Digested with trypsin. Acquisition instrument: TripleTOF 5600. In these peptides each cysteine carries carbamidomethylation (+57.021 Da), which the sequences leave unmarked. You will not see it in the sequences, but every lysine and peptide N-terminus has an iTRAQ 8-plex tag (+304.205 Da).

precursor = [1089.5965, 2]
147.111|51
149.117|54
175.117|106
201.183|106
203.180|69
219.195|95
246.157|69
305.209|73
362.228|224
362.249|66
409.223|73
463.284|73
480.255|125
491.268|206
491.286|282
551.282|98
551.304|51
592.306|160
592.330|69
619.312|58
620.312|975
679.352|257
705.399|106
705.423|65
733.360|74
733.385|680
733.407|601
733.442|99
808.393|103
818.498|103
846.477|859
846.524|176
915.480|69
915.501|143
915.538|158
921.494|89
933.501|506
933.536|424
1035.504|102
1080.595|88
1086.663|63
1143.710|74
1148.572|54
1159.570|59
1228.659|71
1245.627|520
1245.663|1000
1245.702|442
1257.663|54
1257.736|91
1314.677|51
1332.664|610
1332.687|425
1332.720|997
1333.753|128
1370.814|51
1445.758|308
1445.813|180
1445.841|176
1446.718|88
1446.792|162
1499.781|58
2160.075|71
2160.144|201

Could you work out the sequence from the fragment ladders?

The precursor has m/z 1089.5965 and charge 2+, which gives a neutral mass of 2177.178 Da.

y ladder, starting at 19.018 for water plus a proton, read from the C-terminus:
y1 175.117: +156.099 = R
y2 246.157: +71.040 = A
y3 409.223: +163.066 = Y
y4 480.255: +71.032 = A
y5 551.304: +71.049 = A
y6 679.352: +128.048 = Q
y7 808.393: +129.041 = E
y8 921.494: +113.101 = L/I
y? 1245.663: +324.169 = a gap, left open
y? 1332.687: +87.024 = S
y? 1445.758: +113.071 = L/I
Last y -> MH+ (whole peptide): 732.43 = a gap, left open

b series (read from the N-terminus; start 1.007, a proton):
b1 362.228: +361.221 = G with the terminal +304.21
b2 491.268: +129.040 = E
b3 620.312: +129.044 = E
b4 733.407: +113.095 = L/I
b5 846.477: +113.070 = L/I

Together the steps give GEELLS[324.169 Da]LEQAAYAR, with each open stretch written as its mass. Any L could be I.

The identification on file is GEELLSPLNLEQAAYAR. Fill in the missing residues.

Gap 324.169 -> PLN (324.180)
The peptide's calculated mass is 2177.164 Da.

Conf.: near certain
Interpreted peaks:
y1	175.117
y2	246.157
y3	409.223
y4	480.255
y5	551.304
y6	679.352
y7	808.393
y8	921.494
y9	1035.504
y11	1245.663
y12	1332.687
y13	1445.758
b1	362.228
b2	491.268
b3	620.312
b4	733.407
b5	846.477
b6	933.536
y12-H2O	1314.677
b6-H2O	915.501
a2	463.284
a3	592.330
p-H2O^2+	1080.595